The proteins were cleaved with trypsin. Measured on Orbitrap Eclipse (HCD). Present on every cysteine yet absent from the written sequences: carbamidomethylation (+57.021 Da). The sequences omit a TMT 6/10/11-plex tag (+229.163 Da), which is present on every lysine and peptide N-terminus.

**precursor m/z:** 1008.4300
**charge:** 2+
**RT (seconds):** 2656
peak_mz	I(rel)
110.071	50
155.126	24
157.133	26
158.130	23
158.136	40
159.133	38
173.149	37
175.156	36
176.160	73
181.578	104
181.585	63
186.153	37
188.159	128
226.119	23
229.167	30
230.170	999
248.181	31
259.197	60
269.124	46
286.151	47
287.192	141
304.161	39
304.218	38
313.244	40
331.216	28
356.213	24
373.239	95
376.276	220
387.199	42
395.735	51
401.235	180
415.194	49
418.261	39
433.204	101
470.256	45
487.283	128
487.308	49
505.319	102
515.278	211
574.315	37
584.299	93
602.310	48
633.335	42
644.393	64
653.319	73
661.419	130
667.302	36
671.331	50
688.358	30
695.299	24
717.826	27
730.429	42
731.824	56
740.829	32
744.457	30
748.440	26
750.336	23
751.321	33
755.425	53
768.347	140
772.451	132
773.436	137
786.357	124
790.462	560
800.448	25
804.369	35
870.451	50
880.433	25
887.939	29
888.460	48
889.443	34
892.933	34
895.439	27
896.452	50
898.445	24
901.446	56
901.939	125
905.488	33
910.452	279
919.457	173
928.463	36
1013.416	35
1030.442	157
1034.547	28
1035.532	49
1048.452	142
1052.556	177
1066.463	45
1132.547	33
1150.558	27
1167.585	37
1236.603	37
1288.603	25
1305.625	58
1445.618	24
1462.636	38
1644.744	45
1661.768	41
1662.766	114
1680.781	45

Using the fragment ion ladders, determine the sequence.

The neutral mass of the precursor (m/z 1008.4300, 2+) is 2014.845 Da.

The y ions, taken from the C-terminus, build up from water plus a proton (19.018):
y1 376.276: +357.258 = K(+229.16)
y2 505.319: +129.043 = E
y3 661.419: +156.100 = R
y4 790.462: +129.043 = E
y5 905.488: +115.026 = D
y6 1052.556: +147.068 = F
y7 1167.585: +115.029 = D
Remainder from the last y ion to MH+: 848.27 = residues left unassigned

The b ladder begins at 1.007 (a proton) and is read from the N-terminus:
b1 287.192: +286.185 = G with the terminal +229.16
b2 401.235: +114.043 = N
b3 515.278: +114.043 = N

Joining the ladders at b 515.278 and y 1167.585: 334.00 = residues left unassigned

Reading, N- to C-terminus: GNN{334.00}DFDEREK (unresolved stretches are given as masses).

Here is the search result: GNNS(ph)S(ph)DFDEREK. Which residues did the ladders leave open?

S(ph)S(ph) weighs 333.997, for the gap of 334.00.
Calculated mass 2014.844 Da; observed 2014.845 Da.

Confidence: near certain
Peak identities: 230.170 (cleaved tag) | 259.197 (a1) | 287.192 (b1) | 373.239 (a2) | 376.276 (y1) | 401.235 (b2) | 415.194 (internal-ERE) | 487.283 (a3) | 487.308 (y2-H2O) | 505.319 (y2) | 515.278 (b3) | 584.299 (y7²⁺) | 644.393 (y3-NH3) | 661.419 (y3) | 772.451 (y4-H2O) | 773.436 (y4-NH3) | 790.462 (y4) | 888.460 (y5-NH3) | 905.488 (y5) | 1034.547 (y6-H2O) | 1035.532 (y6-NH3) | 1052.556 (y6) | 1150.558 (y7-NH3) | 1167.585 (y7) | 1236.603 (y8-H3PO4)